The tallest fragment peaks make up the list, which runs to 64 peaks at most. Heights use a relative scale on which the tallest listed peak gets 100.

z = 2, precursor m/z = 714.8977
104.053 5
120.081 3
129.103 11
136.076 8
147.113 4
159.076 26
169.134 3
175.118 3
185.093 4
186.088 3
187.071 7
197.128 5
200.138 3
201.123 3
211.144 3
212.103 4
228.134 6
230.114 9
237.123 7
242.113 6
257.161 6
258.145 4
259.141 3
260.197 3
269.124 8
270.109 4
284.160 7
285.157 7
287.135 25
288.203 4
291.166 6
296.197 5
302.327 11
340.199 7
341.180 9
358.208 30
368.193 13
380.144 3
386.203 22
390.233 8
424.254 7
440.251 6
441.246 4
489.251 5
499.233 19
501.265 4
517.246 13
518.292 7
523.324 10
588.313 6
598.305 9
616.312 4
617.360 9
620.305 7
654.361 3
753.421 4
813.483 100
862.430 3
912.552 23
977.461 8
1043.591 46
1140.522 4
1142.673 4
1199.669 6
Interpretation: TGAGVMVPVVQVGSK
Match probability: 0.99
Close rivals: none
Formula: C62H109N17O19S
Calculated mass: 1427.7806 Da
Cleavages seen: 11 of 14
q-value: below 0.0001
Fragment ions:
ion	m/z
immonium M	104.053
y1-H2O	129.103
y1	147.113
b2	159.076
internal VP-CO	169.134
internal GAG	186.088
internal VP	197.128
internal VQ-CO	200.138
b3-H2O	212.103
internal VQ	228.134
b3	230.114
a4	259.141
b4-H2O	269.124
internal QVG	285.157
b4	287.135
y3	291.166
internal VPV	296.197
a5	358.208
b5-H2O	368.193
b5	386.203
y4	390.233
internal PVVQ	424.254
a6	489.251
b6-H2O	499.233
y5-NH3	501.265
b6	517.246
y5	518.292
internal PVVQV	523.324
b7-H2O	598.305
b7	616.312
y6	617.360
y8	813.483
y9	912.552
y10	1043.591

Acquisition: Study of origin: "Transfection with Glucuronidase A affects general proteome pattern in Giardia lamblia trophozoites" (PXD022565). The sample analysed here came from Giardia duodenalis assemblage B. Recorded for this sample: strain: WBC6; material: trophozoites; genotype: wild type (untransfected); medium: modified TYI-S-33. The peptides come from proteins digested with trypsin. These are HCD spectra acquired on Q Exactive HF.